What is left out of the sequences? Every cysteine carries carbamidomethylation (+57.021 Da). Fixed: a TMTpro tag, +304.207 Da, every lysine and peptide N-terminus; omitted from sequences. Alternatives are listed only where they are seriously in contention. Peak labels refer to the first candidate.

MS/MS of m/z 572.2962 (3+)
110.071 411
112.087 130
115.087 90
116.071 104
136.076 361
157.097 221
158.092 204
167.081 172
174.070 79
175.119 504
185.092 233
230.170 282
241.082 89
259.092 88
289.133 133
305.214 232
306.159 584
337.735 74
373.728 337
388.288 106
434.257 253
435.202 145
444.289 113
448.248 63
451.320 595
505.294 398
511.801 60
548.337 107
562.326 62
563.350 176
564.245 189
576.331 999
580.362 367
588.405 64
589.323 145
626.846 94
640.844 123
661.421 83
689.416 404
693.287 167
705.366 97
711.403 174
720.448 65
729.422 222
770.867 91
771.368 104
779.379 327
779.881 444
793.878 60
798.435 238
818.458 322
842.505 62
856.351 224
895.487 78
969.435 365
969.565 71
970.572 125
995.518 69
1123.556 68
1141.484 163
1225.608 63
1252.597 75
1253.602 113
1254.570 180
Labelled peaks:
175.12 y1 +R
306.16 y2 +M
435.20 y3 +E
564.25 y4 +E
693.29 y5 +E
856.35 y6 +Y
969.44 y7 +L
1141.48 y9 +GD
1254.57 y10 +L
373.73 b4^2+
511.80 b6^2+ +LY
640.84 b8^2+ +EE
705.37 b9^2+ +E
158.09 y1-NH3
289.13 y2-NH3
729.42 b4-NH3
842.51 b5-NH3
112.09 imm. R-NH3
136.08 imm. Y
305.21 intact tag
Suggested sequence: RLGDLYEEEMR (confidence 0.99)
Mass error: -0.8 ppm; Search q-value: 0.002; Protein's organism: Homo sapiens; Neutral mass: 1713.867 Da; Order taken from the database: G3-D4

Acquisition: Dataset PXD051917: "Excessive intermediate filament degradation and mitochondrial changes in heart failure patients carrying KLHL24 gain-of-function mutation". The material is from Homo sapiens. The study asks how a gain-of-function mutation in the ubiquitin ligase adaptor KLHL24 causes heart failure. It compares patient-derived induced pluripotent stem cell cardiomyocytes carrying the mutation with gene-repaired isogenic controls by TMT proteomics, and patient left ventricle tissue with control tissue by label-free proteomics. Peptides were generated by digestion with trypsin. Instrument: Orbitrap Exploris 480, HCD.